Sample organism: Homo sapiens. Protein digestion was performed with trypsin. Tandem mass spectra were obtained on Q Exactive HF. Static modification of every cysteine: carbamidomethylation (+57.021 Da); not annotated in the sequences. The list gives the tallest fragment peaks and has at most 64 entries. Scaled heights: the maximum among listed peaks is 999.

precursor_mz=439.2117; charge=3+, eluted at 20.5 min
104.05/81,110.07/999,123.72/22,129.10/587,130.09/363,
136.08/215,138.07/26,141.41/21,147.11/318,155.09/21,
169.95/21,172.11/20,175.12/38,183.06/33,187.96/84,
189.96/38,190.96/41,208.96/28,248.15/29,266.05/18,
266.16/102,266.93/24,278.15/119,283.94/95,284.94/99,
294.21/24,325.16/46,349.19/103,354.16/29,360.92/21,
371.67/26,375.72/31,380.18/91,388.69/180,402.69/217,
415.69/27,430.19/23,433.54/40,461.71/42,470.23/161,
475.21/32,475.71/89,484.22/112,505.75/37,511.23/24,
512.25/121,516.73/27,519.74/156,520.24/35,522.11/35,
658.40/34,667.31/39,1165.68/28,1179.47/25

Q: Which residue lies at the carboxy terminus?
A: Lysine, i.e. K.

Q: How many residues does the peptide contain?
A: The peptide is 11 residues long.

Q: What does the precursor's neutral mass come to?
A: 1314.613 Da, calculated as (m/z − 1.00728) × 3.

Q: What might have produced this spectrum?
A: HKETGNHYAMK - 0.99

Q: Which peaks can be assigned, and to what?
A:
147.11  y1
278.15  y2
349.19  y3
512.25  y4
325.16  y5^2
266.16  b2
667.31  b6
402.69  b7^2
484.22  b8^2
519.74  b9^2
129.10  y1-H2O
130.09  y1-NH3
516.73  y9-H2O^2
248.15  b2-H2O
475.21  b8-H2O^2
475.71  b8-NH3^2
511.23  b9-NH3^2
433.54  precursor-NH3^3
104.05  immonium M
110.07  immonium H
136.08  immonium Y

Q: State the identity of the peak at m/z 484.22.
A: The peak at m/z 484.22 is b8^2: the first 8 residues (HKETGNHY), charge 2+.

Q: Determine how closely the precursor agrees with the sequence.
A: The m/z should be 439.2119 in theory, so the error is -0.5 ppm.

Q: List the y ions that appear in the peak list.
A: y1, y2, y3, y4 and y5.

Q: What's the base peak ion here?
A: At m/z 110.07: immonium H, corresponding to the immonium ion of histidine.